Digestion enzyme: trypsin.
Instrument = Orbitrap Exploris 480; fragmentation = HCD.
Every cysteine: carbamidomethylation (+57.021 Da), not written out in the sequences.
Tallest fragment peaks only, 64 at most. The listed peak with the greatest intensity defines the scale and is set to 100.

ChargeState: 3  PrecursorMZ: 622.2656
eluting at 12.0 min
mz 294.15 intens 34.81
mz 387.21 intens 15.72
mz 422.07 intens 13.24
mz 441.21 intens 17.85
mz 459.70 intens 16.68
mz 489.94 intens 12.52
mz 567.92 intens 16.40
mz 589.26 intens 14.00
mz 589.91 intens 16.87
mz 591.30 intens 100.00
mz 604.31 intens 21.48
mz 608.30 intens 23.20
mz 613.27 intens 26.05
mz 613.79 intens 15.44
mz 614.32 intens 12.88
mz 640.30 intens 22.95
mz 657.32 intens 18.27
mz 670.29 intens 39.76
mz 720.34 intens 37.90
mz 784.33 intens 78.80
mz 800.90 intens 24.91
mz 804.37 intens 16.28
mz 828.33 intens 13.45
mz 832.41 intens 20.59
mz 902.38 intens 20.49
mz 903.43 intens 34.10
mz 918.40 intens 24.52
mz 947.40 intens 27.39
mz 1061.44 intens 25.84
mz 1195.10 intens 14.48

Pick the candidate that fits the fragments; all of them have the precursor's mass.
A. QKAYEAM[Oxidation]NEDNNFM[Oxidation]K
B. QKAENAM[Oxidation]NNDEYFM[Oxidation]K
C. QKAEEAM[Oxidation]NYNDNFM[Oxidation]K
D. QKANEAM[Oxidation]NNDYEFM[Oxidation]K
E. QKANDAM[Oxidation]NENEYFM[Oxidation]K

Answer: C (QKAEEAM[Oxidation]NYNDNFM[Oxidation]K). Looking at matched b and y ions, we get 3 for A, 2 for B, 10 for C, 2 for D and 2 for E.

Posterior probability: 0.99
Peak labels: [(784.33, "y6"), (670.29, "y5"), (294.15, "y2"), (947.40, "y7"), (1061.44, "y8"), (918.40, "b8"), (640.30, "b6-17"), (657.32, "b6"), (441.21, "y3"), (459.70, "b8^2"), (804.37, "b7")]